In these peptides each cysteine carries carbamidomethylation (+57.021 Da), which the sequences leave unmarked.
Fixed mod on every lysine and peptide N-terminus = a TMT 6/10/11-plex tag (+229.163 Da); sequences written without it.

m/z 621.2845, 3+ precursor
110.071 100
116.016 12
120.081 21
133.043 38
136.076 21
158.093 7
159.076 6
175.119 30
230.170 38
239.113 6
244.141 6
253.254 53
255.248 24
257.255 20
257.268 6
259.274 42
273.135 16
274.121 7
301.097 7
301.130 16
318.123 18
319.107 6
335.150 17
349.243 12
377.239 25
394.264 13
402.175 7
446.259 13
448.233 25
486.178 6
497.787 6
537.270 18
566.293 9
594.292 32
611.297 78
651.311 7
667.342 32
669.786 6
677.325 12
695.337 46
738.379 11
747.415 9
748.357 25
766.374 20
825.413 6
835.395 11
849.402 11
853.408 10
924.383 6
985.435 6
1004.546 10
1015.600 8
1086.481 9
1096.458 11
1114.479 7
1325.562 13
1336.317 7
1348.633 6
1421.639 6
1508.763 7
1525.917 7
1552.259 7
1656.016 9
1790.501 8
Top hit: FCGTASCTHYLCR
Certainty: 99%
Other possibilities: none
Molecular formula: C75[13C]4H121N22[15N]O23S3
Precursor mass error: +2.4 ppm
Bonds covered: 12 of 12
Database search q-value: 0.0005
Residues whose order the peaks leave open: none
What each peak is: 175.119 [y1] | 335.150 [y2] | 448.233 [y3] | 611.297 [y4] | 748.357 [y5] | 849.402 [y6] | 1096.458 [y8] | 1325.562 [y11] | 377.239 [b1] | 537.270 [b2] | 594.292 [b3] | 695.337 [b4] | 766.374 [b5] | 853.408 [b6] | 1114.479 [b8] | 158.093 [y1-NH3] | 318.123 [y2-NH3] | 677.325 [b4-H2O] | 835.395 [b6-H2O] | 349.243 [a1] | 566.293 [a3] | 667.342 [a4] | 738.379 [a5] | 825.413 [a6] | 159.076 [internal-GT] | 239.113 [internal-TH] | 273.135 [internal-HY-CO] | 274.121 [internal-LC] | 301.097 [internal-CGT-H2O] | 301.130 [internal-HY] | 319.107 [internal-CGT] | 402.175 [internal-THY] | 486.178 [internal-SCTH] | 110.071 [immonium H] | 120.081 [immonium F] | 133.043 [immonium C(cam)] | 136.076 [immonium Y] | 230.170 [cleaved tag]

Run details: The sample analysed here came from Mytilus galloprovincialis. Hemolymph pools centrifuged into hemocytes and serum; urea/thiourea/CHAPS lysis, acetone precipitation, TCEP/IAA, trypsin digestion; TMT-10plex labelling (5 control, 5 infected), high-pH reversed-phase fractionation into 8 fractions; nanoLC-MS/MS on LTQ-Orbitrap Elite. Recorded for this sample: run type: fraction series; material: hemocytes; tmt mix: 5 control and 5 Vibrio splendidus infected pools; fraction: high pH fraction 6. Proteins were proteolysed with trypsin. The mass spectrometer used for acquisition was LTQ Orbitrap Elite.